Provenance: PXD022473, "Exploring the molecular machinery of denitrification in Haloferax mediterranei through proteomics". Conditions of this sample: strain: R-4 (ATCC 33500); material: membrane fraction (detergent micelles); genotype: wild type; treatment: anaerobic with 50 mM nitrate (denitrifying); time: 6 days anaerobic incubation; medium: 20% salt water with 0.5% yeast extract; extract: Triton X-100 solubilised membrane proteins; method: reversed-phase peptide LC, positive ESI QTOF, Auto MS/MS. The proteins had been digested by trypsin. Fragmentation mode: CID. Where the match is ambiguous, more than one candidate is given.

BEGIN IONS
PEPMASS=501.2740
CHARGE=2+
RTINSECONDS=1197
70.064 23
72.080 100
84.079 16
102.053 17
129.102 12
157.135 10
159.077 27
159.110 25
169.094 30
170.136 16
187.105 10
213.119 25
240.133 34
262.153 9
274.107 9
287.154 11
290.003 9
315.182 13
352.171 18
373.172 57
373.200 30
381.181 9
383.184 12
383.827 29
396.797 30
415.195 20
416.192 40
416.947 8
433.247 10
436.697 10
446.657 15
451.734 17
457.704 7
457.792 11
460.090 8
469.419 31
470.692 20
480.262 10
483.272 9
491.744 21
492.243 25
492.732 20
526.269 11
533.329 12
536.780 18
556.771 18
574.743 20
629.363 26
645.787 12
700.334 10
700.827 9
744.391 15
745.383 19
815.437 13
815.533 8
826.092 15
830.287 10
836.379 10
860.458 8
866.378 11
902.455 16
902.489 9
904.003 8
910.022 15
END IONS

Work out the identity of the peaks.
- y2, 262.153
- y3, 433.247
- y5, 629.363
- y5++, 315.182
- y6, 744.391
- y7, 815.437
- y8, 902.455
- y8++, 451.734
- b2, 187.105
- b4, 373.172
- b2-H2O, 169.094
- b3-H2O, 240.133
- a2, 159.110
- imm(P), 70.064
- imm(V), 72.080

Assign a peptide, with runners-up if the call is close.
1. VSADPVK(carb)SR - fairly confident, 85%

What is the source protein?
2-oxoglutarate synthase subunit KorA (porA, I3R4C1), residues 57 to 65.

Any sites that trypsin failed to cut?
No missed cleavages.

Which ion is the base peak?
The annotation at m/z 72.080 is imm(V), which stands for the immonium ion of valine.